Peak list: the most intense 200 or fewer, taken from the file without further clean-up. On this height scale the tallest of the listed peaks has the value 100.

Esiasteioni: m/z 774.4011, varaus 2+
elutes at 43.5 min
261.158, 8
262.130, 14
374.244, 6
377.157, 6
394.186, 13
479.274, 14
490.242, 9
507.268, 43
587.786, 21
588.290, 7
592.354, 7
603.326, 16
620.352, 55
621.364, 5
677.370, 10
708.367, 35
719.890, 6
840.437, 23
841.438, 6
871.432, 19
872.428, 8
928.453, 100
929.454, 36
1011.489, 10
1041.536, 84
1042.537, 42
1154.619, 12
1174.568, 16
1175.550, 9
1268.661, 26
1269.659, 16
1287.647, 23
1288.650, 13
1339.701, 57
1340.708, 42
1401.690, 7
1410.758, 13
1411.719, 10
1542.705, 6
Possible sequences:
* HAANIIGYGNYINK (very strong)
Chemical formula: C70H106N20O20
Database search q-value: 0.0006
Taxon: Plasmodium falciparum
Observed mass: 1546.788 Da
Order not fixed by the main ion series: H1-A2, G9-Y11
Explained peaks: 261.158 y2, 262.130 b3-18, 374.244 y3, 377.157 b4-17, 394.186 b4, 479.274 a5, 490.242 b5-17, 507.268 b5, 587.786 b11^2, 588.290 b11^2 M+1, 592.354 a6, 603.326 b6-17, 620.352 b6, 677.370 b7, 708.367 y6, 840.437 b8, 841.438 b8 M+1, 871.432 y7, 872.428 y7 M+1, 928.453 y8, 929.454 y8 M+1, 1041.536 y9, 1042.537 y9 M+1, 1154.619 y10, 1174.568 b11, 1268.661 y11, 1269.659 y11 M+1, 1287.647 b12, 1288.650 b12 M+1, 1339.701 y12, 1340.708 y12 M+1, 1401.690 b13

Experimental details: The sample material stems from Plasmodium falciparum 3D7. Peptides were generated by digestion with trypsin. Recorded with CID fragmentation (instrument: Orbitrap Fusion Lumos).